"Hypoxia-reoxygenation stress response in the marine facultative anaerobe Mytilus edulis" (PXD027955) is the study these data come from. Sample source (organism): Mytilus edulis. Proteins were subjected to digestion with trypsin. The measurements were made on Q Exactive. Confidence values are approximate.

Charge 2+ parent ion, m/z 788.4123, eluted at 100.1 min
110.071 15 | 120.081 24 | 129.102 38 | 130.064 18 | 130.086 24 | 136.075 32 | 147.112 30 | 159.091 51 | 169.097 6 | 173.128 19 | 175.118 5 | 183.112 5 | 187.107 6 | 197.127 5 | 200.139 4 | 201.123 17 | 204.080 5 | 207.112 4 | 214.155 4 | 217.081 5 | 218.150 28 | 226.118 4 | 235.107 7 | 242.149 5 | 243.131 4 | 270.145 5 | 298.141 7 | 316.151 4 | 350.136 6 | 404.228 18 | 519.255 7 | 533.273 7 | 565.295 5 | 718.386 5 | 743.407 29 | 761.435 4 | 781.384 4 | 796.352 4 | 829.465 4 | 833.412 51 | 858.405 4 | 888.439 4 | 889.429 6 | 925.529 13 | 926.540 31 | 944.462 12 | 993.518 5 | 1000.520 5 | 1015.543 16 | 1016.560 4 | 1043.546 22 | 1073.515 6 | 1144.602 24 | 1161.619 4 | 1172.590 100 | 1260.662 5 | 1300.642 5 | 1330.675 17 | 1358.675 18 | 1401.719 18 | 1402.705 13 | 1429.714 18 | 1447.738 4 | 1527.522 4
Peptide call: VSEVFRDPLEWAK
P(correct): 0.99
PTMs: none
Calculated mass: 1574.8093 Da
Bonds covered: 9 of 12
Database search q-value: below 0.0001
Source protein: Alpha-1,4 glucan phosphorylase (MEDL_3812, A0A8S3PZL0)
Residues: 778-790
Stretches of unproven order: V1-S2, F5-R6, P8-L9
Fragment ions: 120.081 immonium F; 129.102 y1-H2O; 130.086 y1-NH3; 147.112 y1; 159.091 immonium W; 169.097 b2-H2O; 187.107 b2; 200.139 y2-H2O; 201.123 y2-NH3; 217.081 internal-SE; 218.150 y2; 243.131 internal-LE; 298.141 b3-H2O; 316.151 b3; 404.228 y3; 533.273 y4; 718.386 b6; 743.407 y6; 833.412 b7; 1043.546 b9; 1144.602 a10; 1161.619 y9; 1172.590 b10; 1260.662 y10; 1330.675 a11; 1358.675 b11; 1401.719 a12; 1429.714 b12